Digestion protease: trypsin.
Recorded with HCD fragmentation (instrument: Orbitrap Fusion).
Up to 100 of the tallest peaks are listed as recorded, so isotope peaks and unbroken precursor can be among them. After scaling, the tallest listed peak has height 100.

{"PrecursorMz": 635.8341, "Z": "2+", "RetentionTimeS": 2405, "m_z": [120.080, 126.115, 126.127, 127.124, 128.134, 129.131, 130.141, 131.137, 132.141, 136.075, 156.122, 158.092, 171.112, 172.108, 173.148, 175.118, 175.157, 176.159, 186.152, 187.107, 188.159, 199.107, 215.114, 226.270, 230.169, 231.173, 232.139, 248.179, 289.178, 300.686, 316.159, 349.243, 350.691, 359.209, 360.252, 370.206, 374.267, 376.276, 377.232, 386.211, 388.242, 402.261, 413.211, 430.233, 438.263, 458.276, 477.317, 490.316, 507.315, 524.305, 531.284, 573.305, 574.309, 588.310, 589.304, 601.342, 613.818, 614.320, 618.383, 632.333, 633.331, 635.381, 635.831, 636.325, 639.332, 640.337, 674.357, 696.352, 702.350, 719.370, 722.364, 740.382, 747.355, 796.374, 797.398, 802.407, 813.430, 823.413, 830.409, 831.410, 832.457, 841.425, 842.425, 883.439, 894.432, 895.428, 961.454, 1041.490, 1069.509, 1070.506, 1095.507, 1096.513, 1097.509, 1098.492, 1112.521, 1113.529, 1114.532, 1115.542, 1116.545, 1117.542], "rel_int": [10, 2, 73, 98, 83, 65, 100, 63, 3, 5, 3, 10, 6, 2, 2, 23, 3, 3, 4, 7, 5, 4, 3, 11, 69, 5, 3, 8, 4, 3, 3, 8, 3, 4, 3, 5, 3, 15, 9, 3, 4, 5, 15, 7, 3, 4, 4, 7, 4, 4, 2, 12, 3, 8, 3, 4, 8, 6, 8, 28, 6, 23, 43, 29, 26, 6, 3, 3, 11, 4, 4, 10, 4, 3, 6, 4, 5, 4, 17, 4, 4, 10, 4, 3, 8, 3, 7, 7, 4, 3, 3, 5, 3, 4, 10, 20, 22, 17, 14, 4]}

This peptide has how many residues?
Residue count: 9.

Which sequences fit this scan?
(tmt)-FFDTTPTGR (0.99)

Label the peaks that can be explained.
immonium F	120.080
reporter	126.115
reporter	126.127
reporter	127.124
reporter	128.134
reporter	129.131
reporter	130.141
reporter	131.137
reporter isotope	132.141
y1-NH3	158.092
y1	175.118
y2-NH3	215.114
cleaved tag	230.169
cleaved tag isotope	231.173
y2	232.139
y3-NH3	316.159
a1	349.243
b1	377.232
y4-NH3	413.211
y4	430.233
b2	524.305
y5	531.284
y6	632.333
y6 isotope	633.331
p++	635.831
b3	639.332
b3 isotope	640.337
b4-H2O	722.364
b4	740.382
y7	747.355
a5	813.430
b5-H2O	823.413
b5	841.425
b5 isotope	842.425
y8	894.432
y8 isotope	895.428

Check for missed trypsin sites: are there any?
Zero.

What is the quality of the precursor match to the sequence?
That is an error of -1.6 ppm, since the calculated m/z is 635.8351.